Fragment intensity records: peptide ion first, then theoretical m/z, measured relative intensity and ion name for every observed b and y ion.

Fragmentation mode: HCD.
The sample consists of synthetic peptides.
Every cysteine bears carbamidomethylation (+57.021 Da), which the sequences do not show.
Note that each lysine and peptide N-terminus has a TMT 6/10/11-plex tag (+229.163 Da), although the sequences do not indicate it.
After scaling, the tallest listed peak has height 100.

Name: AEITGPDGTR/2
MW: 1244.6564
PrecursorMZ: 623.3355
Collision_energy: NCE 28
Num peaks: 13
175.119 12 y1+
301.207 9 b1+
333.188 100 y3+
430.250 15 b2+
543.334 14 b3+
644.382 13 b4+
701.403 9 b5+
703.337 6 y7+
816.421 11 y8+
913.483 63 b7+
945.464 4 y9+
970.504 3 b8+
1071.552 4 b9+

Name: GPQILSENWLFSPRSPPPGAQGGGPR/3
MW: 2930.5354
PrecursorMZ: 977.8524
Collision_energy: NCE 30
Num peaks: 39
175.119 6 y1+
287.192 50 b1+
447.233 6 y10++
495.759 22 y11++
512.303 22 b3+
625.387 44 b4+
665.852 28 y14++
709.368 22 y15++
738.471 33 b5+
782.903 11 y16++
796.406 11 y9+
825.503 11 b6+
839.445 11 y17++
893.459 17 y10+
928.007 50 b14++
932.484 11 y18++
954.546 39 b7+
971.523 89 b15++
989.506 56 y19++
990.512 100 y11+
1054.027 11 y20++
1068.589 44 b8+
1077.544 44 y12+
1097.543 67 y21++
1145.613 11 b19++
1154.085 83 y22++
1181.131 17 b20++
1210.627 39 y23++
1245.161 22 b21++
1254.668 22 b9+
1273.671 11 b22++
1274.656 11 y24++
1302.182 33 b23++
1323.183 72 y25++
1330.698 22 y14+
1367.752 17 b10+
1379.219 11 b25++
1514.820 17 b11+
1601.853 11 b12+

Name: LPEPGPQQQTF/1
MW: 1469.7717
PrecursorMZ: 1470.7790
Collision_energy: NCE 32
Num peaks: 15
343.254 23 b1+
440.307 3 b2+
523.251 2 y4+
569.350 34 b3+
666.402 2 b4+
723.424 10 b5+
748.362 12 y6+
805.384 5 y7+
902.437 100 y8+
948.535 8 b7+
1031.479 2 y9+
1076.594 9 b8+
1128.532 36 y10+
1204.652 8 b9+
1305.700 3 b10+

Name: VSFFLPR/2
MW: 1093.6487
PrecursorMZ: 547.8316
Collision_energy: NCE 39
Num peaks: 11
175.119 61 y1+
272.172 55 y2+
329.239 51 b1+
385.256 10 y3+
416.271 26 b2+
532.324 12 y4+
563.339 74 b3+
679.393 9 y5+
710.407 100 b4+
766.425 45 y6+
823.492 48 b5+

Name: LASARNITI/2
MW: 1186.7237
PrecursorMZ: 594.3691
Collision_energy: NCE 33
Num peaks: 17
132.102 8 y1+
233.150 64 y2+
343.254 88 b1+
364.734 57 b5++
414.291 30 b2+
421.756 52 b6++
460.277 2 y4+
478.298 46 b7++
501.323 16 b3+
528.822 99 b8++
572.361 100 b4+
616.378 4 y5+
687.415 7 y6+
728.462 4 b5+
774.447 17 y7+
845.484 57 y8+
955.589 4 b7+

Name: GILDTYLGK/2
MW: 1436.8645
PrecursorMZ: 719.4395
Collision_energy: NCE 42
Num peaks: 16
287.192 100 b1+
376.276 31 y1+
400.276 69 b2+
433.297 65 y2+
513.360 22 b3+
546.381 29 y3+
628.387 77 b4+
709.445 14 y4+
729.434 26 b5+
810.492 23 y5+
892.498 19 b6+
925.519 10 y6+
1005.582 8 b7+
1038.603 8 y7+
1062.603 3 b8+
1151.687 1 y8+

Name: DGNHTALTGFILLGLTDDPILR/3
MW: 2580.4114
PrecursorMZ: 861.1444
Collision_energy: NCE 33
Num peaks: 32
175.119 7 y1+
288.203 3 y2+
327.164 4 b4++
377.688 12 b5++
413.206 25 b6++
469.748 25 b7++
498.340 55 y4+
516.262 3 b3+
520.272 15 b8++
548.783 65 b9++
613.367 9 y5+
622.317 100 b10++
653.320 5 b4+
678.859 82 b11++
728.394 8 y6+
735.401 31 b12++
754.368 4 b5+
791.943 5 b13++
820.454 6 b14++
825.405 7 b6+
829.441 20 y7+
938.489 6 b7+
942.525 13 y8+
999.547 63 y9+
1039.537 2 b8+
1096.558 3 b9+
1112.631 25 y10+
1225.715 16 y11+
1243.627 4 b10+
1338.799 4 y12+
1356.711 2 b11+
1542.889 2 y14+

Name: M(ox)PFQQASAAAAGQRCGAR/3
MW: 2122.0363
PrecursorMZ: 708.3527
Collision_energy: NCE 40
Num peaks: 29
175.119 59 y1+
246.156 3 y2+
303.178 8 y3+
310.158 4 y5++
374.188 4 y6++
377.206 27 b1+
402.698 3 y7++
438.217 6 y8++
463.208 13 y4+
473.735 3 y9++
509.254 7 y10++
544.773 11 y11++
588.289 11 y12++
621.327 13 b3+
623.807 9 y13++
687.836 10 y14++
749.385 14 b4+
751.866 16 y15++
804.389 3 y7+
825.400 17 y16++
873.926 100 y17++
875.426 6 y8+
877.444 5 b5+
946.464 5 y9+
1017.501 9 y10+
1088.538 6 y11+
1175.570 8 y12+
1246.607 6 y13+
1374.666 4 y14+

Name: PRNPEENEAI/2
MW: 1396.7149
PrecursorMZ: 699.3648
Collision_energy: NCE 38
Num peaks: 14
132.102 11 y1+
203.139 9 y2+
412.235 15 b5++
476.756 28 b6++
483.324 3 b2+
533.778 49 b7++
597.367 8 b3+
598.299 100 b8++
633.817 40 b9++
823.462 5 b5+
952.505 8 b6+
1066.548 7 b7+
1195.590 8 b8+
1266.628 2 b9+

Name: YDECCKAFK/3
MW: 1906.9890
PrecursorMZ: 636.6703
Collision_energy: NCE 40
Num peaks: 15
376.276 98 y1+
393.234 40 b1+
476.323 18 y4++
508.260 100 b2+
523.344 56 y2+
556.339 11 y5++
594.381 54 y3+
636.354 47 y6++
657.815 18 b6++
693.333 18 b7++
700.875 29 y7++
758.389 28 y8++
766.868 14 b8++
797.334 21 b4+
957.364 12 b5+

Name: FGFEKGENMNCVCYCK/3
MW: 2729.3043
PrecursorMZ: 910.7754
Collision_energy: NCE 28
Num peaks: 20
376.276 47 y1+
377.239 28 b1+
534.318 25 b5++
536.306 44 y2+
627.350 44 b7++
684.372 44 b8++
699.370 47 y3+
710.371 25 b4+
749.892 31 b9++
806.913 69 b10++
859.400 100 y4+
886.929 91 b11++
936.463 84 b12++
958.469 31 y5+
1010.977 25 y12++
1016.478 34 b13++
1098.010 12 b14++
1177.544 31 y15++
1178.025 19 b15++
1232.542 12 y7+

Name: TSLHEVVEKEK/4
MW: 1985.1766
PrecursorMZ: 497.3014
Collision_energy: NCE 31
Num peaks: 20
334.700 44 b4++
376.276 17 y1+
399.221 77 b5++
418.250 8 b2+
431.792 15 y3++
448.756 29 b6++
485.957 15 y8+++
494.629 3 b9+++
496.313 43 y4++
498.290 6 b7++
505.318 7 y2+
531.334 16 b3+
545.847 92 y5++
562.811 3 b8++
595.381 100 y6++
659.903 86 y7++
668.393 12 b4+
728.432 8 y8++
797.435 4 b5+
896.504 2 b6+

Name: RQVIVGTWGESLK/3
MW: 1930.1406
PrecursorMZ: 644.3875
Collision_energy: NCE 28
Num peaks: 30
257.669 4 b2++
288.700 4 y3++
307.203 5 b3++
363.745 19 b4++
376.276 68 y1+
386.271 3 b1+
413.279 24 b5++
441.790 16 b6++
474.771 15 y6++
489.360 38 y2+
492.314 59 b7++
525.295 3 y7++
553.806 3 y8++
576.392 80 y3+
585.353 74 b8++
603.340 3 y9++
613.864 53 b9++
678.385 100 b10++
705.434 30 y4+
721.901 50 b11++
726.482 5 b4+
762.456 91 y5+
778.443 22 b12++
825.551 9 b5+
882.572 5 b6+
948.535 18 y6+
983.620 19 b7+
1049.583 3 y7+
1106.604 5 y8+
1205.673 3 y9+

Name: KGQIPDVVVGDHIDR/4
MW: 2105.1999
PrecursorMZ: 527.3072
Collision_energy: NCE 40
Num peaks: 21
175.119 13 y1+
270.648 5 y4++
290.146 3 y2+
322.728 1 b2++
328.162 1 y5++
356.672 3 y6++
386.758 20 b3++
403.230 6 y3+
406.206 2 y7++
443.300 20 b4++
540.289 18 y4+
549.340 100 b6++
598.874 19 b7++
648.408 5 b8++
655.316 2 y5+
712.337 14 y6+
772.508 3 b3+
811.406 11 y7+
885.592 2 b4+
910.474 3 y8+
1097.672 1 b6+